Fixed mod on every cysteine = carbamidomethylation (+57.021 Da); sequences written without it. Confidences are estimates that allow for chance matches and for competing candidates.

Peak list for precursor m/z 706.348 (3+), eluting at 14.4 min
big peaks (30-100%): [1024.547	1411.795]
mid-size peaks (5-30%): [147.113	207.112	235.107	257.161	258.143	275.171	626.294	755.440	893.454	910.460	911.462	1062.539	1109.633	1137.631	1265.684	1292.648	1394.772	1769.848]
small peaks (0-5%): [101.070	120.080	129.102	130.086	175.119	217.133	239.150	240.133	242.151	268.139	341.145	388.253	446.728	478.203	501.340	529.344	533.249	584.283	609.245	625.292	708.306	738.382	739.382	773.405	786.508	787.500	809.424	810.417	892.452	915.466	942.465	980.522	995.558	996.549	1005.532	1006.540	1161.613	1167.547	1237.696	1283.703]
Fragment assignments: y1 +R at 175.119, y4 +QLL at 529.344, y6 +PE at 755.440, y7 +C at 915.466, y8 +F at 1062.539, y9 +V at 1161.613, y10 +M at 1292.648, y14 at 1769.848, b2 +SF at 235.107, a2 at 207.112, immonium Q at 101.070, immonium F at 120.080
Sequence: SFIPDQHMVFCPEQLLR
Probability correct: 99%
Lower-ranked matches: none
Mods: only the fixed ones
Molecular formula: C95H145N25O26S2
Calculated mass: 2116.0234 Da
Matched intensity: 16%
Cleavages seen: 9 of 16
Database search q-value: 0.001
Measured neutral mass: 2116.022 Da
Stretches of unproven order: S1-F2, P4-H7, P12-E13, Q14-L16

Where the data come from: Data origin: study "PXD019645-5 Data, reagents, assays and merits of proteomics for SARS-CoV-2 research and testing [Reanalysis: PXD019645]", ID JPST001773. Deep-scale proteomes of cell line models used in SARS-CoV-2 research (Calu-3, Caco-2, ACE2-transfected A549, Vero E6) and proteome changes upon viral infection of Vero E6 cells, reanalysed here. The peptides result from digestion with trypsin. Data were collected on Orbitrap Fusion Lumos.